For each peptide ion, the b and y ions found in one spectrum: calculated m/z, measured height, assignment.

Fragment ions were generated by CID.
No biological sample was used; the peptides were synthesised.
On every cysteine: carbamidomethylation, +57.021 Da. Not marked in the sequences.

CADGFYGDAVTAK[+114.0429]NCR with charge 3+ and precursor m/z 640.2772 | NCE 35
225.100	1	y3²⁺
232.075	8	b2
335.150	3	y2
346.169	7	y4²⁺
347.102	13	b3
381.687	9	y5²⁺
404.123	2	b4
432.211	27	y6²⁺
449.193	22	y3
481.745	8	y7²⁺
517.264	13	y8²⁺
551.192	10	b5
574.777	9	y9²⁺
603.288	28	y10²⁺
684.820	41	y11²⁺
691.330	22	y4
714.255	7	b6
735.820	4	b13²⁺
758.354	18	y12²⁺
762.368	21	y5
771.277	5	b7
786.865	28	y13²⁺
792.841	6	b14²⁺
844.378	100	y14²⁺
863.415	44	y6
872.856	3	b15²⁺
879.897	8	y15²⁺
886.304	13	b8
957.341	13	b9
962.484	6	y7
1033.521	4	y8
1056.409	6	b10
1157.457	1	b11
1205.569	1	y10

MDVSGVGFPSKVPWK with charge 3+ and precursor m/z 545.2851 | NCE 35
247.075	15	b2
346.143	7	b3
421.250	12	y7²⁺
430.245	1	y3
433.175	3	b4
490.197	1	b5
494.784	2	y8²⁺
523.295	13	y9²⁺
529.313	8	y4
572.829	4	y10²⁺
589.265	2	b6
601.340	29	y11²⁺
644.856	80	y12²⁺
694.390	100	y13²⁺
744.440	2	y6
751.904	89	y14²⁺
793.355	2	b8
841.493	7	y7

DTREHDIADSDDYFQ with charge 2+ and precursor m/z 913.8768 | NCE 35
294.145	6	y2
457.208	3	y3
502.226	2	b4
527.233	3	b9²⁺
570.749	1	b10²⁺
572.235	2	y4
628.263	14	b11²⁺
639.284	13	b5
685.776	37	b12²⁺
687.262	2	y5
754.311	26	b6
767.308	57	b13²⁺
774.294	8	y6
805.840	2	y13²⁺
840.842	100	b14²⁺
856.363	22	y14²⁺
867.396	29	b7
889.321	3	y7
938.433	23	b8
960.358	10	y8
1053.460	37	b9
1073.442	6	y9
1140.492	5	b10
1188.469	2	y10
1255.519	15	b11
1325.528	3	y11
1370.546	19	b12
1454.571	1	y12
1533.609	16	b13
1680.677	7	b14

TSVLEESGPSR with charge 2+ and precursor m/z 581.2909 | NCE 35
175.119	3	y1
189.087	5	b2
262.151	2	y2
288.155	22	b3
359.204	37	y3
381.175	2	y7²⁺
401.239	21	b4
416.225	88	y4
437.717	4	y8²⁺
487.251	38	y9²⁺
503.257	53	y5
530.282	23	b5
632.300	67	y6
659.325	18	b6
746.357	29	b7
761.342	100	y7
803.378	17	b8
874.427	89	y8
973.495	24	y9
987.463	7	b10

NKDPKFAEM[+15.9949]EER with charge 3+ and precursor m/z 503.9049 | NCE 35
175.119	8	y1
217.106	2	y3²⁺
228.116	3	b4²⁺
243.145	6	b2
290.623	6	y4²⁺
292.164	4	b5²⁺
304.162	9	y2
355.145	8	y5²⁺
358.172	10	b3
365.698	10	b6²⁺
390.663	26	y6²⁺
401.216	13	b7²⁺
433.204	27	y3
455.225	14	b4
464.197	19	y7²⁺
465.738	73	b8²⁺
528.245	3	y8²⁺
539.255	11	b9²⁺
576.771	7	y9²⁺
580.240	50	y4
583.320	13	b5
603.777	11	b10²⁺
634.285	100	y10²⁺
668.298	11	b11²⁺
698.332	36	y11²⁺
709.282	27	y5
730.388	10	b6
780.319	14	y6
801.425	6	b7
927.388	6	y7
930.468	1	b8

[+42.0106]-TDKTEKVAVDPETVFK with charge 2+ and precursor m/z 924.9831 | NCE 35
294.181	3	y2
387.187	1	b3
393.250	2	y3
488.235	2	b4
494.297	8	y4
613.817	1	b11²⁺
617.278	7	b5
623.340	2	y5
720.393	100	y6
728.862	2	b13²⁺
731.893	1	y13²⁺
745.373	8	b6
778.396	3	b14²⁺
795.940	13	y14²⁺
835.420	19	y7
844.441	17	b7
851.930	2	b15²⁺
853.454	3	y15²⁺
915.478	4	b8
934.488	4	y8
1005.525	28	y9
1014.547	16	b9
1104.594	17	y10
1129.573	60	b10
1232.688	8	y11
1355.669	3	b12
1361.731	5	y12
1456.717	1	b13
1462.779	3	y13
1555.785	4	b14

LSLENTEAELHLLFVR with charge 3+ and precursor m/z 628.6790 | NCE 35
201.123	5	b2
392.745	3	y6²⁺
421.256	4	y3
443.250	5	b4
449.287	4	y7²⁺
513.808	3	y8²⁺
534.340	4	y4
549.327	10	y9²⁺
557.293	3	b5
613.848	8	y10²⁺
619.307	2	b11²⁺
647.424	4	y5
664.372	15	y11²⁺
675.849	2	b12²⁺
721.394	58	y12²⁺
784.483	3	y6
785.915	62	y13²⁺
787.383	21	b7
842.457	100	y14²⁺
885.973	47	y15²⁺
897.567	1	y7
1097.647	1	y9

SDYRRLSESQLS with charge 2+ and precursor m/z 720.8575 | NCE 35
504.249	2	b8²⁺
611.794	4	b10²⁺
619.828	100	y10²⁺
668.336	3	b11²⁺
677.341	2	y11²⁺